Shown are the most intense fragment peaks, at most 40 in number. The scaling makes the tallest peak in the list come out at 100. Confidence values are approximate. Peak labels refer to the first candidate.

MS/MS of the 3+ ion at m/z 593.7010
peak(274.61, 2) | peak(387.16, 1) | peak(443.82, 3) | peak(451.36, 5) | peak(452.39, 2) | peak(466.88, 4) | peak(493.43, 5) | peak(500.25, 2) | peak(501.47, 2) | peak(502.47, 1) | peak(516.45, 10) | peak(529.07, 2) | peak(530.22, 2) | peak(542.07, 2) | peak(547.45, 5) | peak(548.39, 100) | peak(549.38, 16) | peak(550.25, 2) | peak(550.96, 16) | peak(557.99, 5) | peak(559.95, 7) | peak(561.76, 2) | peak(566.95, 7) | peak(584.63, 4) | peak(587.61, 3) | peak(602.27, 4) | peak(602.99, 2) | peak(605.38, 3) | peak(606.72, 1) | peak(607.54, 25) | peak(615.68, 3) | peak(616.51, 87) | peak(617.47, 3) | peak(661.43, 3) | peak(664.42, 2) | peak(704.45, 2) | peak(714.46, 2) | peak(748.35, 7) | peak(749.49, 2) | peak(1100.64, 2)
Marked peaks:
y2²⁺	274.61
y1	451.36
y1 M+1	452.39
b7²⁺	516.45
y2	548.39
y2 M+1	549.38
b8-H2O²⁺	550.96
b8²⁺	559.95
b9-H2O²⁺	607.54
b9²⁺	616.51
y3	661.43
b4	704.45
y4	748.35
y4 M+1	749.49
b8-H2O	1100.64
Top candidate: VK[TMTpro]GDVDISLPK[TMTpro]
Confidence: confident
Lower-ranked matches: none
Monoisotopic mass: 1778.0799 Da
Intensity explained: 80%
Bonds covered: 5 of 10
Protein's organism: Homo sapiens
Stretches of unproven order: V1-D4, V5-I7

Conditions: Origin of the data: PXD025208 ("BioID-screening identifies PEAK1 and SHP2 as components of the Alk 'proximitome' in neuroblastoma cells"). The sample was prepared from Homo sapiens. Proteins were subjected to digestion with trypsin. Instrument = Orbitrap Fusion Lumos; fragmentation = CID. Fragment m/z values are accurate only to about 0.5.